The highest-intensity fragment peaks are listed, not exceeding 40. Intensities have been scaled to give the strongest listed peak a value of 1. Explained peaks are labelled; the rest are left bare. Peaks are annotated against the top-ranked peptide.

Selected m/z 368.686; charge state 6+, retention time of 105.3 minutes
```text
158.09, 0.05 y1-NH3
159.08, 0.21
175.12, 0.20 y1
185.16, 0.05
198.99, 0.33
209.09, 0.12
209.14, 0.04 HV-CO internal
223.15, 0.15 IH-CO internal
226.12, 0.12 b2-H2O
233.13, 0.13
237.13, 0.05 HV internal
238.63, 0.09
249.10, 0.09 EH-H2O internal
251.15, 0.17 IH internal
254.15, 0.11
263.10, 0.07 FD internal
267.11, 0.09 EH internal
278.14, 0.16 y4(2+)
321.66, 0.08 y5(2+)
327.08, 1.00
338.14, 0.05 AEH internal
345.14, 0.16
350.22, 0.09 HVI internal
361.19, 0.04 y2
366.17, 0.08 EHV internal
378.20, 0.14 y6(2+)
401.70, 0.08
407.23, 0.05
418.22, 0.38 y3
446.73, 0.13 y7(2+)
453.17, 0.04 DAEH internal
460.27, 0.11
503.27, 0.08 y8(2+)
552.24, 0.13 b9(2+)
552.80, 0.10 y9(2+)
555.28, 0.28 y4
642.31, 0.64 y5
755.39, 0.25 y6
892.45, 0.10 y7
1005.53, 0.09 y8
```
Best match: DKPYFDAEHVIHISHGWR (0.99)
Formula: C102H143N29O27
Monoisotopic mass: 2206.0708 Da
Cleavages seen: 9 of 17
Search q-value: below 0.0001
Protein match: Glycerol-1-phosphate phosphohydrolase 1 (GPP1, P41277)
Position in protein: 40-57
Organism: Saccharomyces cerevisiae
Stretches of unproven order: D1-H9

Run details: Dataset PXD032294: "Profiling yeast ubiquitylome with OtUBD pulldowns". Taxon: Saccharomyces cerevisiae. Experimental condition: material: whole cell lysate, affinity pulldown eluate; medium: YPD; time: mid-exponential phase. Enzymatic digestion was performed using trypsin. The instrument was Q Exactive.